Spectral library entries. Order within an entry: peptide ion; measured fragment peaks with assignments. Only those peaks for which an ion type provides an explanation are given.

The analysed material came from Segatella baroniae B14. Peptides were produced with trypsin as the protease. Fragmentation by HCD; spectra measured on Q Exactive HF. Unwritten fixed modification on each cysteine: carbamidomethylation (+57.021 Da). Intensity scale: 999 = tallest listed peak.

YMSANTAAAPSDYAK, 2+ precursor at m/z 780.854
129.10 [57] "y1-H2O"; 136.08 [365] "imm(Y)"; 147.11 [69] "y1"; 218.15 [66] "y2"; 267.12 [488] "a2"; 295.11 [218] "b2"; 300.12 [76] "PSD internal"; 358.17 [84] "ANTA internal";
364.13 [112] "b3-H2O"; 381.21 [127] "y3"; 382.14 [138] "b3"; 463.18 [70] "PSDY internal"; 534.22 [108] "PSDYA internal"; 680.32 [999] "y6"; 751.36 [439] "y7"; 822.40 [564] "y8";
893.44 [449] "y9"; 994.48 [306] "y10"; 1091.49 [76] "y11-NH3"; 1108.53 [243] "y11"; 1179.57 [112] "y12"; 1249.56 [70] "y13-NH3"; 1266.59 [310] "y13"
Confidence: 99%

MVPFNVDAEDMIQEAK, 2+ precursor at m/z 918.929
129.10 [123] "y1-H2O"; 147.11 [120] "y1"; 203.12 [278] "a2"; 217.13 [552] "PF-CO internal"; 218.15 [102] "y2"; 245.13 [340] "PF internal"; 262.12 [87] "FN internal"; 329.18 [72] "y3-H2O";
347.19 [70] "y3"; 359.17 [723] "PFN internal"; 457.24 [78] "y4-H2O"; 458.24 [316] "VPFN internal"; 475.25 [231] "y4"; 573.27 [256] "PFNVD internal"; 588.34 [110] "y5"; 719.38 [201] "y6";
795.37 [114] "y14-NH3++"; 803.88 [450] "y14++"; 834.40 [221] "y7"; 963.45 [244] "y8"; 1034.48 [424] "y9"; 1149.51 [999] "y10"; 1248.58 [335] "y11"; 1509.70 [171] "y13";
1606.74 [219] "y14"
Confidence: 99%

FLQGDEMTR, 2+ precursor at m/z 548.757
84.04 [144] "imm(E-H2O)"; 86.10 [616] "imm(L/I)"; 101.07 [194] "imm(Q)"; 102.06 [42] "imm(E)"; 120.08 [999] "imm(F)"; 158.09 [34] "y1-NH3"; 175.12 [262] "y1"; 233.16 [559] "a2";
242.15 [35] "LQ internal"; 245.08 [26] "DE internal"; 259.14 [25] "y2-NH3"; 261.16 [103] "b2"; 276.17 [89] "y2"; 407.21 [113] "y3"; 409.68 [206] "y7-H2O++"; 466.71 [33] "y8-NH3++";
475.22 [36] "y8++"; 518.24 [28] "y4-H2O"; 536.25 [198] "y4"; 651.28 [60] "y5"; 708.30 [455] "y6"; 818.35 [94] "y7-H2O"; 819.33 [215] "y7-NH3"; 836.36 [490] "y7";
949.44 [95] "y8"
Confidence: 99%